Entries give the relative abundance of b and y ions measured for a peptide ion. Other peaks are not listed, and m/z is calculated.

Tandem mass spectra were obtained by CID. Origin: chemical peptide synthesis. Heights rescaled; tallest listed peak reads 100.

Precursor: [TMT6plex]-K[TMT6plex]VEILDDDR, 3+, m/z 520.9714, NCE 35
175.119	11	y1
290.146	37	y2
294.218	2	b1^2
343.752	2	b2^2
405.173	6	y3
408.273	11	b3^2
464.815	8	b4^2
578.871	20	b6^2
587.428	2	b1
633.284	1	y5
636.384	100	b7^2
693.898	37	b8^2
746.368	2	y6

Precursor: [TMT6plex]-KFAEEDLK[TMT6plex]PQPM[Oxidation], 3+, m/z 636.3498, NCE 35
263.106	9	y2
423.241	1	y5^2
488.217	32	y4
531.787	2	b7^2
710.416	100	b8^2
822.972	18	b10^2
845.475	1	y5

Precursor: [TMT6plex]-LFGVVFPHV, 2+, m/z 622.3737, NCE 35
255.145	14	y2
343.254	4	b1
352.198	40	y3
490.323	3	b2
499.266	9	y4
547.344	3	b3
563.834	47	b8^2
598.335	3	y5
646.413	13	b4
745.481	45	b5
754.425	1	y7
892.549	100	b6
901.493	3	y8
989.602	3	b7

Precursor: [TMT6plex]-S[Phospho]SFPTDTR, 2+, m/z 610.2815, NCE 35
175.119	3	y1
276.167	100	y2
391.194	2	y3
397.169	7	b1
412.201	1	y7^2
484.201	5	b2
492.241	2	y4
589.294	53	y5
631.269	22	b3
728.322	5	b4
736.362	5	y6
823.394	12	y7
829.369	3	b5
944.396	88	b6
1045.444	8	b7